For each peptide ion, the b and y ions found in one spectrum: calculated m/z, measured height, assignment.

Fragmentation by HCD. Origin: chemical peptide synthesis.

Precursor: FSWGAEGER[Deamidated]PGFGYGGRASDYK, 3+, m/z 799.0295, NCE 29
147.113 [120] "y_1"
235.108 [140] "b_2"
310.176 [830] "y_2"
421.187 [20] "b_3"
478.208 [70] "b_4"
512.235 [10] "y_4"
537.254 [60] "y_10++"
549.246 [50] "b_5"
583.272 [20] "y_5"
610.788 [20] "y_11++"
639.299 [40] "y_12++"
678.288 [40] "b_6"
687.826 [1000] "y_13++"
766.368 [160] "y_14++"
796.395 [20] "y_7"
830.889 [70] "y_15++"
853.416 [120] "y_8"
859.400 [420] "y_16++"
864.352 [40] "b_8"
906.908 [50] "b_17++"
923.921 [260] "y_17++"
959.440 [190] "y_18++"
987.951 [590] "y_19++"
1016.480 [50] "y_9"
1073.501 [210] "y_10"
1080.990 [120] "y_20++"
1124.506 [40] "y_21++"
1124.988 [90] "b_21++"
1220.569 [20] "y_11"
1277.591 [60] "y_12"
1374.644 [570] "y_13"

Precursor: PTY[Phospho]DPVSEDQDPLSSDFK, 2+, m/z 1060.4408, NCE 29
147.113 [50] "y_1"
199.108 [60] "b_2"
294.181 [210] "y_2"
409.208 [70] "y_3"
442.137 [210] "b_3"
496.240 [100] "y_4"
557.164 [1000] "b_4"
583.272 [190] "y_5"
654.217 [70] "b_5"
753.286 [340] "b_6"
793.409 [730] "y_7"
840.318 [50] "b_7"
908.436 [130] "y_8"
969.360 [120] "b_8"
1036.495 [60] "y_9"
1084.387 [100] "b_9"
1151.521 [150] "y_10"
1327.473 [240] "b_11"
1367.596 [420] "y_12"
1563.717 [390] "y_14"
1678.744 [40] "y_15"

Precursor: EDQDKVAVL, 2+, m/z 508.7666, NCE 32
132.102 [1000] "y_1"
231.170 [290] "y_2"
245.077 [60] "b_2"
373.135 [40] "b_3"
443.219 [120] "b_8++"
488.162 [60] "b_4"
529.371 [30] "y_5"
616.257 [110] "b_5"
644.398 [100] "y_6"
715.326 [210] "b_6"
772.456 [40] "y_7"
786.363 [620] "b_7"
885.431 [120] "b_8"

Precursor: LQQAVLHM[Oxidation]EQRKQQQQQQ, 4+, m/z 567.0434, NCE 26
147.076 [667] "y_1"
242.150 [1000] "b_2"
275.135 [137] "y_2"
370.208 [78] "b_3"
600.316 [98] "y_9++"
608.976 [78] "y_14+++"
632.655 [353] "y_15+++"
675.341 [608] "y_16+++"
718.027 [157] "y_17+++"
738.355 [196] "y_11++"
806.884 [216] "y_12++"
863.426 [157] "y_13++"
912.960 [118] "y_14++"
948.479 [59] "y_15++"

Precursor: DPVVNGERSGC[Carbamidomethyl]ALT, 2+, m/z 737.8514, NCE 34
120.066 [170] "y_1"
213.087 [490] "b_2"
233.150 [120] "y_2"
312.155 [1000] "b_3"
411.224 [140] "b_4"
582.288 [50] "b_6"
586.262 [50] "b_11++"
621.780 [120] "b_12++"
678.322 [50] "b_13++"
764.372 [70] "y_7"
893.415 [40] "y_8"
950.436 [200] "y_9"
1064.479 [580] "y_10"
1163.547 [410] "y_11"
1242.553 [160] "b_12"
1262.616 [60] "y_12"

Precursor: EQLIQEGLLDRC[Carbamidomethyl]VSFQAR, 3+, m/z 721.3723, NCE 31
175.119 [50] "y_1"
258.108 [280] "b_2"
371.193 [130] "b_3"
374.215 [10] "y_3"
484.277 [20] "b_4"
512.261 [170] "y_8++"
521.283 [20] "y_4"
569.775 [60] "y_9++"
608.315 [60] "y_5"
626.317 [80] "y_10++"
682.859 [30] "y_11++"
707.383 [20] "y_6"
711.370 [400] "y_12++"
775.891 [430] "y_13++"
839.920 [1000] "y_14++"
867.414 [20] "y_7"
896.462 [560] "y_15++"
953.004 [460] "y_16++"
1023.515 [10] "y_8"

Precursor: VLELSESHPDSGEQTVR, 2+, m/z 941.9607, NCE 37
175.119 [120] "y_1"
213.160 [360] "b_2"
274.187 [30] "y_2"
342.202 [250] "b_3"
375.235 [20] "y_3"
455.286 [30] "b_4"
494.738 [30] "y_9++"
503.294 [100] "y_4"
542.318 [20] "b_5"
554.269 [70] "b_10++"
563.268 [40] "y_10++"
606.784 [20] "y_11++"
632.336 [20] "y_5"
689.358 [50] "y_6"
714.821 [40] "y_13++"
758.393 [30] "b_7"
771.363 [30] "y_14++"
776.390 [510] "y_7"
835.884 [20] "y_15++"
891.417 [90] "y_8"
892.427 [40] "y_16++"
895.452 [20] "b_8"
988.469 [1000] "y_9"
1107.532 [20] "b_10"
1125.528 [140] "y_10"
1194.564 [20] "b_11"
1212.560 [150] "y_11"
1341.603 [60] "y_12"
1428.635 [120] "y_13"
1541.719 [40] "y_14"
1670.762 [30] "y_15"

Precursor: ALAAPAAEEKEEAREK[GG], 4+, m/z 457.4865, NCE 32
185.128 [680] "b_2"
256.166 [270] "b_3"
261.156 [20] "y_1"
327.203 [40] "b_4"
500.914 [1000] "y_12+++"
502.262 [120] "y_7++"
546.299 [60] "y_3"
566.783 [130] "y_8++"
617.337 [180] "y_4"
631.305 [100] "y_9++"
666.823 [550] "y_10++"
702.342 [790] "y_11++"
746.379 [240] "y_5"
750.868 [900] "y_12++"
786.387 [70] "y_13++"
875.422 [340] "y_6"
1003.517 [140] "y_7"
1132.559 [80] "y_8"
1261.602 [50] "y_9"
1332.639 [30] "y_10"

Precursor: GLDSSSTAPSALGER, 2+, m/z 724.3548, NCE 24
171.113 [70] "b_2"
175.119 [20] "y_1"
286.140 [90] "b_3"
361.183 [80] "y_3"
373.172 [80] "b_4"
460.204 [50] "b_5"
474.267 [40] "y_4"
545.304 [20] "y_5"
547.236 [40] "b_6"
632.336 [20] "y_6"
639.302 [20] "y_13++"
648.284 [40] "b_7"
719.321 [120] "b_8"
729.389 [1000] "y_7"
800.426 [290] "y_8"
901.474 [210] "y_9"
988.506 [230] "y_10"
1075.538 [110] "y_11"
1087.527 [10] "b_12"
1162.570 [50] "y_12"
1277.597 [40] "y_13"

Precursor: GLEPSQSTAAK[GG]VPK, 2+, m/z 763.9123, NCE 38
147.113 [180] "y_1"
171.113 [400] "b_2"
244.166 [1000] "y_2"
300.155 [50] "b_3"
343.234 [190] "y_3"
614.338 [90] "y_11++"
656.409 [230] "y_5"
727.446 [170] "y_6"
828.494 [170] "y_7"
915.526 [360] "y_8"
1043.584 [100] "y_9"
1130.616 [240] "y_10"
1227.669 [130] "y_11"

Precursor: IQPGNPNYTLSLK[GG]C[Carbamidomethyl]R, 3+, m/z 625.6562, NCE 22
242.150 [190] "b_2"
577.287 [20] "y_3"
683.351 [30] "y_10++"
690.372 [10] "y_4"
740.372 [10] "y_11++"
777.404 [50] "y_5"
817.409 [1000] "y_13++"
890.488 [20] "y_6"
991.535 [30] "y_7"
1365.694 [10] "y_10"

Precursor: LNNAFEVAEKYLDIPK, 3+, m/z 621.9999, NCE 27
147.113 [30] "y_1"
228.134 [640] "b_2"
244.166 [410] "y_2"
342.177 [140] "b_3"
357.250 [220] "y_3"
413.214 [100] "b_4"
438.763 [30] "y_7++"
472.277 [40] "y_4"
503.284 [20] "y_8++"
538.803 [90] "y_9++"
560.283 [10] "b_5"
585.361 [30] "y_5"
588.337 [140] "y_10++"
652.858 [190] "y_11++"
689.325 [10] "b_6"
726.393 [610] "y_12++"
748.424 [60] "y_6"
754.375 [30] "b_13++"
761.911 [360] "y_13++"
788.394 [10] "b_7"
810.917 [60] "b_14++"
818.933 [1000] "y_14++"
859.431 [60] "b_8"
875.954 [550] "y_15++"
1005.562 [20] "y_8"
1076.599 [40] "y_9"
1175.667 [20] "y_10"
1304.710 [20] "y_11"
1507.743 [20] "b_13"

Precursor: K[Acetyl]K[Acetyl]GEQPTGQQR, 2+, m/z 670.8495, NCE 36
175.119 [90] "y_1"
303.178 [50] "y_2"
341.218 [240] "b_2"
398.240 [70] "b_3"
431.236 [10] "y_3"
488.258 [120] "y_4"
527.282 [20] "b_4"
585.797 [30] "y_10++"
589.305 [50] "y_5"
655.341 [90] "b_5"
686.358 [1000] "y_6"
814.417 [300] "y_7"
943.459 [170] "y_8"
1000.481 [870] "y_9"
1170.586 [260] "y_10"